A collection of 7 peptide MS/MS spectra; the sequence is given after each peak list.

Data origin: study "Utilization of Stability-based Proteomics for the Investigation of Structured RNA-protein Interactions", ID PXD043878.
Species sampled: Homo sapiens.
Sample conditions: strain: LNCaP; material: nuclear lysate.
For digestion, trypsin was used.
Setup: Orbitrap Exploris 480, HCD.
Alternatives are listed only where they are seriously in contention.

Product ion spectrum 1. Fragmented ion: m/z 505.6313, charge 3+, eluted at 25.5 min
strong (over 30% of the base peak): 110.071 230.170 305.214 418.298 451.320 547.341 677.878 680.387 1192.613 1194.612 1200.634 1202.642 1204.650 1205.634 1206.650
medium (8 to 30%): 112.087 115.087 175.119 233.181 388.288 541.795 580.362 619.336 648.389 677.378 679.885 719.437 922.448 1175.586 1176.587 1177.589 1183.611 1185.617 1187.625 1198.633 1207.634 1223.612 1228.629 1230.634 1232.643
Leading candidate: [+304.2071]-IETMREK[+304.2071], 90%
Modifications: a TMTpro tag on the N-terminus and a TMTpro tag on K7
Precursor error: -4.1 ppm
Matched intensity: 18%
Neutral mass: 1513.872 Da
Residues whose order the peaks leave open: M4-R5
What each peak is: {"cleaved tag": 305.214, "b1+": 418.298, "y1+": 451.320, "b2+": 547.341, "b3+": 648.389, "y2+": 580.362, "y3-NH3+": 719.437, "immonium R-NH3": 112.087}

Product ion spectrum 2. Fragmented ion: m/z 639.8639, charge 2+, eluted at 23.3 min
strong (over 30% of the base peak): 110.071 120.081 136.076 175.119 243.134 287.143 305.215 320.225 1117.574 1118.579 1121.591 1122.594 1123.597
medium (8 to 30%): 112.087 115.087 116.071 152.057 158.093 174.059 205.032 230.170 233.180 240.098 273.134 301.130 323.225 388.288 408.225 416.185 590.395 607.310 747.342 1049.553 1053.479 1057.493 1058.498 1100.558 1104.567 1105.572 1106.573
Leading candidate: [+42.0106]-MIEQQK[+304.2071]R, 95%
Modifications: acetylation on the N-terminus and a TMTpro tag on K6
Precursor error: +3.6 ppm
Matched intensity: 21%
Neutral mass: 1277.713 Da
Residues whose order the peaks leave open: Q4-K6
What each peak is: {"y1+": 175.119, "b2+": 287.143, "cleaved tag": 305.215, "y1-NH3+": 158.093, "immonium R-NH3": 112.087, "b3+": 416.185, "y2-NH3+": 590.395, "b1+": 174.059}

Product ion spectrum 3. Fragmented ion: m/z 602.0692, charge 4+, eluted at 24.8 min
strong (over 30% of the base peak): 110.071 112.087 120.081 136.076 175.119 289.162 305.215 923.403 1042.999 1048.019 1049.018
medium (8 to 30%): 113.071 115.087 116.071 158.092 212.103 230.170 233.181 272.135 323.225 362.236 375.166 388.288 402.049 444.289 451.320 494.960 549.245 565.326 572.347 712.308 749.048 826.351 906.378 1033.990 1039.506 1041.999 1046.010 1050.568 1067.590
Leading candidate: [+304.2071]-RQQEGFK[+304.2071]PNYMENR, 99%
Modifications: a TMTpro tag on the N-terminus and a TMTpro tag on K7
Precursor error: -3.7 ppm
Matched intensity: 58%
Neutral mass: 2404.248 Da
Residues whose order the peaks leave open: R1-F6, M11-E12
What each peak is: {"y7+": 923.403, "y1+": 175.119, "y2+": 289.162, "immonium Y": 136.076, "cleaved tag": 305.215, "immonium F": 120.081, "immonium R-NH3": 112.087, "internal-PN": 212.103, "y2-NH3+": 272.135, "y1-NH3+": 158.092, "internal-PNY": 375.166, "y5+": 712.308, "y6+": 826.351, "b9+++": 565.326, "y4+": 549.245, "y7-NH3+": 906.378, "b2-NH3+": 572.347, "b6+": 1050.568, "b7+++": 494.960}

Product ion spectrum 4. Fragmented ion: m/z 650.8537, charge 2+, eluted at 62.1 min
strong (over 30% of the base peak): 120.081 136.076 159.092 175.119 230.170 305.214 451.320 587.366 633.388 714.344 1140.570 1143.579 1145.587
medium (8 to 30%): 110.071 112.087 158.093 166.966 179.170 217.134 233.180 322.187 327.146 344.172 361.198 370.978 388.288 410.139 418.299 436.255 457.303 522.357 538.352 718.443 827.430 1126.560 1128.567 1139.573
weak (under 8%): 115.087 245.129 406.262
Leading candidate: [+304.2071]-YMDLLWR, 98%
Modifications: a TMTpro tag on the N-terminus
Precursor error: -3.2 ppm
Matched intensity: 42%
Neutral mass: 1299.693 Da
Residues whose order the peaks leave open: Y1-D3
What each peak is: {"y1+": 175.119, "y4+": 587.366, "b3+": 714.344, "immonium W": 159.092, "cleaved tag": 305.214, "immonium Y": 136.076, "y1-NH3+": 158.093, "y2-NH3+": 344.172, "b4+": 827.430, "immonium R-NH3": 112.087, "y2+": 361.198}

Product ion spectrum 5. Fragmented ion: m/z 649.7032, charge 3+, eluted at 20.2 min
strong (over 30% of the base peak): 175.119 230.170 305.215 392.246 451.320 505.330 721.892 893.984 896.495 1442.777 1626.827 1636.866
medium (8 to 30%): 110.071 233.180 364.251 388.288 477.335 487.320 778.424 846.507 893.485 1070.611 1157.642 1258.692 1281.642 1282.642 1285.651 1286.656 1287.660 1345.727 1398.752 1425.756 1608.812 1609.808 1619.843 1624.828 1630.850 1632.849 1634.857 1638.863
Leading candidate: [+304.2071]-SLPSTSSTSSTK[+304.2071]R, 99%
Modifications: a TMTpro tag on the N-terminus and a TMTpro tag on K12
Precursor error: -2.7 ppm
Matched intensity: 49%
Neutral mass: 1946.088 Da
Residues whose order the peaks leave open: S7-K12
What each peak is: {"y11+": 1442.777, "b1+": 392.246, "b2+": 505.330, "y1+": 175.119, "y11++": 721.892, "cleaved tag": 305.215, "a2+": 477.335, "y8+": 1157.642, "y11-NH3+": 1425.756, "y10+": 1345.727, "y7+": 1070.611, "b2-H2O+": 487.320, "y9+": 1258.692, "a1+": 364.251}

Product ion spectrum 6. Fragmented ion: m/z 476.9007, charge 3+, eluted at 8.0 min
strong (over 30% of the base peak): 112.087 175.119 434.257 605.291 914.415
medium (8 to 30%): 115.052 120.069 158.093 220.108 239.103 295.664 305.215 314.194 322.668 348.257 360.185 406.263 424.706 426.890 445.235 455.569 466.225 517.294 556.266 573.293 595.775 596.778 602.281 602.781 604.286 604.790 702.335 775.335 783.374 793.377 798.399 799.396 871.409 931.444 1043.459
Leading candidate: [+304.2071]-EM[+15.9949]EEQMRR, 99%
Modifications: a TMTpro tag on the N-terminus and oxidation on M2
Precursor error: -1.3 ppm
Matched intensity: 50%
Neutral mass: 1427.680 Da
Residues whose order the peaks leave open: Q5-R7
What each peak is: {"y1+": 175.119, "b1+": 434.257, "immonium R-NH3": 112.087, "prec-CH4SO+++": 455.569, "a1+": 406.263, "y4-NH3+": 573.293, "y5++": 360.185, "y5-NH3+": 702.335, "y1-NH3+": 158.093, "b2-CH4SO+": 517.294, "y3-NH3+": 445.235, "cleaved tag": 305.215, "y4++": 295.664, "y2-NH3+": 314.194, "y6++": 424.706, "y7-CH4SO+": 931.444}

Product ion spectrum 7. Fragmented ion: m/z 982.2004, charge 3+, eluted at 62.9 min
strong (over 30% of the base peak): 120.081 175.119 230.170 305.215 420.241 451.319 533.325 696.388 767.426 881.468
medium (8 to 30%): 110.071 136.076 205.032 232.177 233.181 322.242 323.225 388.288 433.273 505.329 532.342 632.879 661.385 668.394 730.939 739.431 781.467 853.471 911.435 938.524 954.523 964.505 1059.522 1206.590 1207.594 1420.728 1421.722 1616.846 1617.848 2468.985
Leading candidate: [+304.2071]-QVEGK[+304.2071]NPVTIFSLATNEM[+15.9949]WR, 90%
Modifications: a TMTpro tag on the N-terminus, a TMTpro tag on K5 and oxidation on M18
Precursor error: +0.7 ppm
Matched intensity: 30%
Neutral mass: 2943.579 Da
Residues whose order the peaks leave open: G4-N6, P7-V8, I10-W19
What each peak is: {"y1+": 175.119, "cleaved tag": 305.215, "immonium F": 120.081, "b1+": 433.273, "b6++": 632.879, "y12-CH4SO+ M+1": 1421.722, "y12-CH4SO+": 1420.728, "y14-CH4SO+ M+1": 1617.848, "y14-CH4SO+": 1616.846, "y10-CH4SO+ M+1": 1207.594, "b2+": 532.342, "b3+": 661.385, "y9-CH4SO+": 1059.522, "y10-CH4SO+": 1206.590, "b8++": 730.939, "b9++": 781.467}